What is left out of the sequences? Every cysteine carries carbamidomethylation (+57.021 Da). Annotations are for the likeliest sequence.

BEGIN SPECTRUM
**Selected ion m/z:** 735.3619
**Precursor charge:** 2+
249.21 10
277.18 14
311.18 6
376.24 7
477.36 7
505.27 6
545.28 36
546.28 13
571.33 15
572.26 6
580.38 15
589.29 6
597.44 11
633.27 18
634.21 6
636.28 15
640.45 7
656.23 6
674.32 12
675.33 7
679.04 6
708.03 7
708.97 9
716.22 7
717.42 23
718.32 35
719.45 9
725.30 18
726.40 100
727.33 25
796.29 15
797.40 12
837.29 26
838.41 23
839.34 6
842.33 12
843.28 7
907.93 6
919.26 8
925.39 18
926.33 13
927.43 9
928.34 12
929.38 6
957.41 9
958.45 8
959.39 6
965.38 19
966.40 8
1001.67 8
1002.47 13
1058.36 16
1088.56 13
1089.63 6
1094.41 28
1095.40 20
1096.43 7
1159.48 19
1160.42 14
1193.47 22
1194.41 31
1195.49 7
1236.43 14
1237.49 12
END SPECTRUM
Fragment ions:
249.21 → a2
277.18 → b2
376.24 → b3
505.27 → b4
545.28 → y5
546.28 → y5 M+1
597.44 → y10++
633.27 → b5
634.21 → b5 M+1
656.23 → y6-H2O
674.32 → y6
726.40 → precursor-H2O++
796.29 → b6
837.29 → y7
925.39 → b7
926.33 → b7 M+1
965.38 → y8
966.40 → y8 M+1
1094.41 → y9
1095.40 → y9 M+1
1193.47 → y10
1236.43 → b10
1237.49 → b10 M+1
Putative peptide: IYVEQYEPDVSK, probability 99%
Formula: C67H100N14O23 | Calculated monoisotopic mass: 1468.7086 Da | Precursor error: +0.5 ppm | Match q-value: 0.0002 | Residues whose order the peaks leave open: I1-Y2, P8-V10, S11-K12

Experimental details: The biological source of the sample is Ceratopteris richardii. The proteins had been digested by trypsin. Data were collected on Orbitrap Fusion. MS2 resolution: low (0.5 m/z tolerance).